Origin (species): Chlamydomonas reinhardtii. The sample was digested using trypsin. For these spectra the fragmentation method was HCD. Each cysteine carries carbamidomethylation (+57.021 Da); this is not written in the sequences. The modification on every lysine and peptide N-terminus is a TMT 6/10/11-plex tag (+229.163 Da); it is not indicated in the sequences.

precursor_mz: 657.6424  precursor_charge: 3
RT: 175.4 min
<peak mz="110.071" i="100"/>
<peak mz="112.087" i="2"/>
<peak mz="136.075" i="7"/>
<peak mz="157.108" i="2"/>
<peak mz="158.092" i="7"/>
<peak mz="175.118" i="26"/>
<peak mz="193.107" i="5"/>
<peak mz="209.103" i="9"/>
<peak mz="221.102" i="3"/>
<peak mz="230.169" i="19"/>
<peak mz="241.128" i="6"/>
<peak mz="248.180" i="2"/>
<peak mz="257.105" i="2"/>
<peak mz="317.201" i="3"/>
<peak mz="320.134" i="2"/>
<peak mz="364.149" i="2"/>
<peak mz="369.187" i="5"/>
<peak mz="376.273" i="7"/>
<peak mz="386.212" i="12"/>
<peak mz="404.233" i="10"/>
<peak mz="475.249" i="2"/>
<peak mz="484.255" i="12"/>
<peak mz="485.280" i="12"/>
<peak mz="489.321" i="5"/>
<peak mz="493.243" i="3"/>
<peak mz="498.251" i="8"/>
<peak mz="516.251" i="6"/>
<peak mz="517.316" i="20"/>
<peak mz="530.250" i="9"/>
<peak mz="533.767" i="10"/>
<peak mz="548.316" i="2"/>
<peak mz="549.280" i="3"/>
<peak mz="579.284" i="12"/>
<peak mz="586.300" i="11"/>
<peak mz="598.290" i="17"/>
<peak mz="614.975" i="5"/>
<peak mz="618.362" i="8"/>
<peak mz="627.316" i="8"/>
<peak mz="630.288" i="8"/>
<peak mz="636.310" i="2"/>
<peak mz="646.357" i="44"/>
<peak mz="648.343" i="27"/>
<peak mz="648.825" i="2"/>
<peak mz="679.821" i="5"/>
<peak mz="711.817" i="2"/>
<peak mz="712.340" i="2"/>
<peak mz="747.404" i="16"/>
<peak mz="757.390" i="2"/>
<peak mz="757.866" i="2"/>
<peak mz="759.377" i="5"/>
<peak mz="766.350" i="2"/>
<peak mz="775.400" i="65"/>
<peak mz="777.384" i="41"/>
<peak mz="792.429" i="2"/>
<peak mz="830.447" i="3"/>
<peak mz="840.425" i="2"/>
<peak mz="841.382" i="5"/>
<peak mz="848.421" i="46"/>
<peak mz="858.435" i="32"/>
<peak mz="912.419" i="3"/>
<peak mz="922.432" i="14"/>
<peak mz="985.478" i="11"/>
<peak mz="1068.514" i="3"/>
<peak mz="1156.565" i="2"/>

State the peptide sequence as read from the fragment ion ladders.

For precursor m/z 657.6424 and charge 3+: neutral mass 1969.905 Da.

We read the y series from the C-terminus, starting from water plus a proton (19.018):
y1 175.118: +156.100 = R
y? 549.280: +374.162 = a gap, left open
y? 712.340: +163.060 = Y
y? 841.382: +129.042 = E
y? 912.419: +71.037 = A
Going from the last y ion to the whole peptide (MH+): 1058.49 = a gap, left open

Take a proton (1.007) as the start and read the b series from the N-terminus:
b1 317.201: +316.194 = S with the terminal +229.16
b2 404.233: +87.032 = S
b3 517.316: +113.083 = L/I
b4 646.357: +129.041 = E
b5 775.400: +129.043 = E
b6 922.432: +147.032 = M(+15.99)

Given the precursor mass, the b ion at 922.432 and the y ion at 912.419 break bonds that are 137.07 apart: H

Together the steps give SSLEEM(+15.99)HAEY[374.162 Da]R, with each open stretch written as its mass. Each L may be isoleucine.

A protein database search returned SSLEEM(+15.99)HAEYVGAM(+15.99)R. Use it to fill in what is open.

374.162 Da is VGAM(+15.99), whose residues add up to 374.162.
Whole peptide: calculated 1969.908 Da, measured 1969.905.

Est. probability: 0.99
Peak labels: 110.071 is imm(H) | 112.087 is imm(R-NH3) | 136.075 is imm(Y) | 157.108 is y1-H2O | 158.092 is y1-NH3 | 175.118 is y1 | 209.103 is internal-HA | 230.169 is whole tag | 317.201 is b1 | 364.149 is internal-AEY | 386.212 is y4-CH4SO | 404.233 is b2 | 485.280 is y5-CH4SO | 489.321 is a3 | 517.316 is b3 | 530.250 is b7++ | 549.280 is y5 | 618.362 is a4 | 630.288 is b9++ | 636.310 is precursor-CH4SO+++ | 646.357 is b4 | 648.343 is y6-CH4SO | 711.817 is b10++ | 712.340 is y6 | 747.404 is a5 | 757.390 is b5-H2O | 775.400 is b5 | 777.384 is y7-CH4SO | 841.382 is y7 | 848.421 is y8-CH4SO | 858.435 is b6-CH4SO | 912.419 is y8 | 922.432 is b6 | 985.478 is y9-CH4SO